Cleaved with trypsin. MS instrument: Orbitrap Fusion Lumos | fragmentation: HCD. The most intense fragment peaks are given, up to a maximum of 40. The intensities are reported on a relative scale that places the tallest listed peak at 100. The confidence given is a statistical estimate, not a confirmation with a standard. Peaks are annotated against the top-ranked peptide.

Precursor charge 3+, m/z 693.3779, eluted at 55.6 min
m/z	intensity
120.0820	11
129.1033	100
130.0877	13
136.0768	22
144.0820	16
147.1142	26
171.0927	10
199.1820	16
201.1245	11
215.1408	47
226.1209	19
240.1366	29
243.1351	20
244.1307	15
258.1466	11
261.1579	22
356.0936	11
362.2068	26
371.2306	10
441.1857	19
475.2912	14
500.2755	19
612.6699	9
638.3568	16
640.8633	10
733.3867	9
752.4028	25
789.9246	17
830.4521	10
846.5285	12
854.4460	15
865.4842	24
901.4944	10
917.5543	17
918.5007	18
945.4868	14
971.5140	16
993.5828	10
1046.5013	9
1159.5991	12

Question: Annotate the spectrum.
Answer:
y1 +K 147.11
y2 +N 261.16
y3 +T 362.21
y4 +L 475.29
y5 +Y 638.36
y6 +N 752.40
y7 +L 865.48
y8 +K 993.58
y12++ 733.39
y13++ +I 789.92
y14++ +E 854.45
y15++ +K 918.50
y15+++ 612.67
b2 +IE 243.14
b3 +K 371.23
b4 +E 500.28
y1-H2O 129.10
y1-NH3 130.09
y2-NH3 244.13
a2 215.14
internal-EK-H2O 240.14
internal-EK 258.15
immonium Y 136.08

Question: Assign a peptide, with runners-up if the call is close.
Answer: IEKEIEDLDKLNYLTNK - very high, 99%